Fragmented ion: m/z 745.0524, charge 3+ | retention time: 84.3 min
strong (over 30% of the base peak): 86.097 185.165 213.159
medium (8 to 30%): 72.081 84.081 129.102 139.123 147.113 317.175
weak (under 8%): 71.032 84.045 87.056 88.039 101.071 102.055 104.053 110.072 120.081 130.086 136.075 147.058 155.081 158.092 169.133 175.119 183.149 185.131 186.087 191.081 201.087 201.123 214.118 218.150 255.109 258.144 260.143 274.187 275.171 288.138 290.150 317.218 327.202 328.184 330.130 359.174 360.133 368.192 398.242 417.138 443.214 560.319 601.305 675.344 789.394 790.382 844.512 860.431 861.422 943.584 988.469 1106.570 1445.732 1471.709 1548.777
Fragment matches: Imm-V = 72.081 | Imm-E-H2O = 84.045 | Imm-K-NH3 = 84.081 | Imm-L/I = 86.097 | Imm-N = 87.056 | Imm-Q = 101.071 | Imm-E = 102.055 | Imm-H = 110.072 | Imm-F = 120.081 | y1-H2O = 129.102 | y1-NH3 = 130.086 | y1 = 147.113 | int. NA-CO = 158.092 | a2 = 185.165 | int. NA = 186.087 | int. AE = 201.087 | b2 = 213.159 | int. VN = 214.118 | y2-NH3 = 258.144 | int. C(pam)L-CO = 260.143 | y2 = 275.171 | int. C(pam)L = 288.138 | b3 = 327.202 | int. AEE = 330.130 | int. AC(pam)L = 359.174 | int. NAC(pam) = 360.133 | b4 = 398.242 | y9 = 1106.570 | y13 = 1548.777
Ranked matches:
* LVNAC(pam)LAEELPHIHAFEQK - very likely, 90%
Chemical formula: C100H157N27O29S
Bonds covered: 7 of 18
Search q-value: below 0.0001
Neutral mass: 2232.135 Da
Order not fixed by the main ion series: L1-V2, C5-L6, A7-L10, P11-E17
Probably co-isolated: IVDDWANDGWGLK/2 at m/z 744.86, with y3 = 317.218 | b3 = 328.184 | b4 = 443.214 | y5 = 560.319 | y6 = 675.344

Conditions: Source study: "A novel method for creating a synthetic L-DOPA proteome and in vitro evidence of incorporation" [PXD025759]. The sample derives from Homo sapiens. Experimental condition: strain: SH-SY5Y; material: cell lysate tryptic digest (pooled, untreated cells); treatment: none (unconverted control digest); dose: none. Protein digestion was performed with trypsin. Instrument: Q Exactive.